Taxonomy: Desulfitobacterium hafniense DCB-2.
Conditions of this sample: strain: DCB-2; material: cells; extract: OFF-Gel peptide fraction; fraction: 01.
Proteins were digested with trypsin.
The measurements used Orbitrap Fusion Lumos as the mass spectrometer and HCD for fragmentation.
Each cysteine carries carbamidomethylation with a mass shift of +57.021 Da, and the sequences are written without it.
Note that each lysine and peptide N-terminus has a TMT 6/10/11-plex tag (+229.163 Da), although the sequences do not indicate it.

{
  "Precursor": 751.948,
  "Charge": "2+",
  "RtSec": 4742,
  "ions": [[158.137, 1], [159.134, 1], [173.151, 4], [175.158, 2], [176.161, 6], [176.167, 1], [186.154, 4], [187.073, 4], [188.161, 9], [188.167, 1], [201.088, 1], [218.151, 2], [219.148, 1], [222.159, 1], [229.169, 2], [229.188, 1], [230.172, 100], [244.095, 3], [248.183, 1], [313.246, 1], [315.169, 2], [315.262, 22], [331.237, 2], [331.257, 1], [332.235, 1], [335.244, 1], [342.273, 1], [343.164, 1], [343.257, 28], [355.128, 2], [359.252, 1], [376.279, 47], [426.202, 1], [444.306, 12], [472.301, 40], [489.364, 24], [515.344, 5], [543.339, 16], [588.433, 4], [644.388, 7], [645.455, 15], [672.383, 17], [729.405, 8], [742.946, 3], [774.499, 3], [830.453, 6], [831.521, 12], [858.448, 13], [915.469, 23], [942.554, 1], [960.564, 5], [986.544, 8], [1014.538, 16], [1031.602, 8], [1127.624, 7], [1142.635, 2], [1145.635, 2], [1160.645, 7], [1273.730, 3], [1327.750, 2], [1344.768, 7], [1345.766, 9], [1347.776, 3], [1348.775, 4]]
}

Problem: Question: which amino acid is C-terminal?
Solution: Lysine, i.e. K.

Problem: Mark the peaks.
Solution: int(EG) 187.073, int(EA) 201.088, whole tag 230.172, int(GEG) 244.095, a1 315.262, int(GEGV) 343.164, b1 343.257, y1-NH3 359.252, y1 376.279, a2 444.306, b2 472.301, y2 489.364, a3 515.344, b3 543.339, y3 588.433, a4 644.388, y4 645.455, b4 672.383, b5 729.405, precursor-H2O^2 742.946, y5 774.499, a6 830.453, y6 831.521, b6 858.448, b7 915.469, y7-H2O 942.554, y7 960.564, a8 986.544, b8 1014.538, y8 1031.602, b9 1127.624, y9-H2O 1142.635, y9 1160.645

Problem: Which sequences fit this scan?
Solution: LEAEGEGVIK
Probability correct: 99%